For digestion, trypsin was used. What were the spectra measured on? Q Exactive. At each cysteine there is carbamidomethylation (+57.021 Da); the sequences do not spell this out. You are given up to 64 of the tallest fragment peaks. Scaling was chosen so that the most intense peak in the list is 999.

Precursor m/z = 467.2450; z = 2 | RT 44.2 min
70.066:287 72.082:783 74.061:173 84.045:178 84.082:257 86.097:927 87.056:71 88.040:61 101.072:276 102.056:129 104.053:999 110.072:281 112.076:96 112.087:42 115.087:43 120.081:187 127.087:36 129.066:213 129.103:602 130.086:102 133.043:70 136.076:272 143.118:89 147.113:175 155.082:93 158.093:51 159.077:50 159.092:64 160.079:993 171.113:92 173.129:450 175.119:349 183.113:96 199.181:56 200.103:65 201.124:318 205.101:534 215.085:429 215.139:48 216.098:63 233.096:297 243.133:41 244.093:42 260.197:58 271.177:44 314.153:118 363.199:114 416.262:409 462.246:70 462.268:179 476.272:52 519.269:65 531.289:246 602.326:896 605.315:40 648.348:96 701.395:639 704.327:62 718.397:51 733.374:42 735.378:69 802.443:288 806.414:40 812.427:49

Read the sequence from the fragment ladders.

Since the precursor at m/z 467.2450 has charge 2+, its neutral mass is 932.475 Da.

Reading the y ions from the C-terminus, with water plus a proton (19.018) as the start:
y1 175.119: +156.101 = R
y3 416.262: +241.143 = a gap (could be L/I + Q, in either order)
y4 531.289: +115.027 = D
y5 602.326: +71.037 = A
y6 701.395: +99.069 = V
y7 802.443: +101.048 = T
From the final y ion to the whole peptide (MH+): 131.04 = M

So far the sequence reads MTVAD{241.143}R, with masses in place of the unread parts.

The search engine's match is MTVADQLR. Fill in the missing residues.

Gap 241.143 -> QL (241.143)
The whole peptide comes to 932.475 Da, against 932.475 measured.

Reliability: 0.99
Annotated peaks:
- V immonium, 72.082
- T immonium, 74.061
- Q-NH3 immonium, 84.045
- L/I immonium, 86.097
- D immonium, 88.040
- Q immonium, 101.072
- M immonium, 104.053
- R-NH3 immonium, 112.087
- int VA-CO, 143.118
- y1-NH3, 158.093
- int VA, 171.113
- int TV-CO, 173.129
- y1, 175.119
- int TV-H2O, 183.113
- int TV, 201.124
- a2, 205.101
- b2-H2O, 215.085
- int DQ-CO, 216.098
- b2, 233.096
- int DQ, 244.093
- y2-NH3, 271.177
- b3-H2O, 314.153
- y3, 416.262
- y4, 531.289
- y5, 602.326
- y6, 701.395
- y7, 802.443